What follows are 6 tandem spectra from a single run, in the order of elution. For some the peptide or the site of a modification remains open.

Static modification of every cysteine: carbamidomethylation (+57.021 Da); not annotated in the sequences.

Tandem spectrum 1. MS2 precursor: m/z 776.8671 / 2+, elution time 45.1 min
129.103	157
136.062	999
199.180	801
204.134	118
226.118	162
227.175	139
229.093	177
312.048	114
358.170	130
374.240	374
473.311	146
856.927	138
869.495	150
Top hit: IIEDDGGS(+79.97)NVVGLGK - fairly high, 90%
Matched intensity: 52% | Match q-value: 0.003 | Taxon: Bacillus subtilis
Annotation: 199.180 a2, 374.240 y4, 129.103 y1-18, 869.495 y10-98, 473.311 y5, 227.175 b2, 204.134 y2

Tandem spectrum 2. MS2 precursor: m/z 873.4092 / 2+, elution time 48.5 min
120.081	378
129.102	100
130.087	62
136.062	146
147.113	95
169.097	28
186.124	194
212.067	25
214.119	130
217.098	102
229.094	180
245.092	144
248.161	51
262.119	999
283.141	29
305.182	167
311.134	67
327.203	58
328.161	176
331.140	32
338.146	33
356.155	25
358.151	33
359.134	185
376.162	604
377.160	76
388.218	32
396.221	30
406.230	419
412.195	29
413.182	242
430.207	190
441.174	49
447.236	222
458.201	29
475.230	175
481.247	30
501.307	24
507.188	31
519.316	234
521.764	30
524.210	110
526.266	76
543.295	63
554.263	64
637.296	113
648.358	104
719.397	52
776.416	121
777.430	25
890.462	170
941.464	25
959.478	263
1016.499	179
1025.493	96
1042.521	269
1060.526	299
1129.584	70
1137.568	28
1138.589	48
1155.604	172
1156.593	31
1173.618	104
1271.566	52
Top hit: FNNVLTS(+79.97)NGAEITGTK - fairly high, 90%; else FNNVLT(+79.97)SNGAEITGTK - very low, 10%
Matched intensity: 69% | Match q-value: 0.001 | Taxon: Bacillus subtilis
Annotation (top candidate): 262.119 b2, 376.162 b3, 406.230 y4, 120.081 imm. F, 1060.526 y11-98, 959.478 y10-98, 519.316 y5, 447.236 a4, 186.124 internal-NV-28, 359.134 b3-17, 229.094 internal-NN, 328.161 internal-NNV, 475.230 b4, 890.462 y9, 305.182 y3, 245.092 b2-17, 214.119 internal-NV, 776.416 y8, 1173.618 y12-98, 648.358 y6, 129.102 y1-18, 147.113 y1, 130.087 y1-17, 327.203 internal-NVL, 719.397 y7, 248.161 y2, 358.151 b3-18, 388.218 y4-18, 458.201 b4-17, 501.307 y5-18

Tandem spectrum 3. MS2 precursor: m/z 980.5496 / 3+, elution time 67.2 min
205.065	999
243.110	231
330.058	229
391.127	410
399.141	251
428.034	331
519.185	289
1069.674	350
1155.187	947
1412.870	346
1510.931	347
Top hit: M(+15.99)GGEQITVQNLEIVKVDAERNLLLIK - low, 60%
Annotation: 205.065 b2, 391.127 b4, 1069.674 y9, 1510.931 y13, 519.185 b5, 243.110 internal-QN

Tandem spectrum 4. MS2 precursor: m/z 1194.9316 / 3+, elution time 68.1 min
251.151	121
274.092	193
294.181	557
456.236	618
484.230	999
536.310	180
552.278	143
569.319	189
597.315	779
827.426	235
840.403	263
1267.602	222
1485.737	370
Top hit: AGFAHLQDLEGQIQIYVRKDSVGDDQYEIFK - low, 60%
Annotation: 484.230 b5, 597.315 b6, 456.236 a5, 294.181 y2, 840.403 b8, 827.426 y6, 1267.602 b12, 569.319 a6, 536.310 y4, 251.151 internal-HL

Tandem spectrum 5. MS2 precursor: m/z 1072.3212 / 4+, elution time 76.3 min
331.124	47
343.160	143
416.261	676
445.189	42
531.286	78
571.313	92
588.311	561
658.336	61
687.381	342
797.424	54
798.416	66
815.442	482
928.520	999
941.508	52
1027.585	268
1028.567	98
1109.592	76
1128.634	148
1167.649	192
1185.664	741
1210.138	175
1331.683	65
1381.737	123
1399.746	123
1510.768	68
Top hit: SIKAEEISTLIKQQIQNYQSDIEVQDVGTVIQVGDGIAR - fairly high, 90%
Matched intensity: 91% | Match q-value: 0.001 | Taxon: Bacillus subtilis
Annotation: 928.520 y9, 1185.664 b11, 416.261 y4, 588.311 y6, 815.442 y8, 687.381 y7, 1027.585 y10, 1167.649 b11-18, 1128.634 y11, 343.160 internal-VQD, 1381.737 y14-18, 1399.746 y14, 531.286 y5, 1510.768 y15-17, 798.416 y8-17, 658.336 b6, 797.424 y8-18, 941.508 b9-18, 331.124 internal-QSD, 445.189 internal-SDIE

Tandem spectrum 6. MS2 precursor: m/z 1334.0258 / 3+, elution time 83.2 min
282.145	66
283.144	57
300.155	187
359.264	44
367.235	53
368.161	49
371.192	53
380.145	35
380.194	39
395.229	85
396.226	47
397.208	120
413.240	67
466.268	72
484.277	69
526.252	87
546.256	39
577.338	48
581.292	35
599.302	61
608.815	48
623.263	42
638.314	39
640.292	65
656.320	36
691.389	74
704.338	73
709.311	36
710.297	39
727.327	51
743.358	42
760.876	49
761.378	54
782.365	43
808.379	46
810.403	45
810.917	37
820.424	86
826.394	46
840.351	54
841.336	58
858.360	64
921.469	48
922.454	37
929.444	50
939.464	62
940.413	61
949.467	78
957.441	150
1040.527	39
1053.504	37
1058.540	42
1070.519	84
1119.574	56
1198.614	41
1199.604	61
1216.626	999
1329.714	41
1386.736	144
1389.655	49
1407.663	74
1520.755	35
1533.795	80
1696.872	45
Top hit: EVALADGSTLTYDALVVGLGSVTAYFGIPGLEENSMVLK - high, 99%
Matched intensity: 69% | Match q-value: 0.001 | Taxon: Bacillus subtilis
Annotation: 1216.626 y11, 300.155 b3, 1386.736 y13, 397.208 internal-PGLE, 526.252 internal-PGLEE, 820.424 y7, 395.229 b4-18, 1533.795 y14, 949.467 y8, 1407.663 b14, 691.389 y6, 466.268 b5-18, 484.277 b5, 413.240 b4, 282.145 b3-18, 640.292 internal-PGLEEN, 599.302 b6, 1199.604 y11-17, 1119.574 y10, 371.192 internal-ALAD, 368.161 internal-YFG, 1389.655 b14-18, 608.815 y11^2, 577.338 y5, 826.394 b9-18, 1696.872 y15, 359.264 y3, 1058.540 b11, 743.358 b8, 1198.614 y11-18, 1329.714 y12, 1040.527 b11-18, 638.314 b7-18, 656.320 b7, 380.145 internal-TYD, 581.292 b6-18, 1520.755 b15

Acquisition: The analysed material came from Bacillus subtilis. Conditions of this sample: extract: phosphopeptide enrichment. The peptides result from digestion with trypsin. Instrument for these spectra: TripleTOF 5600.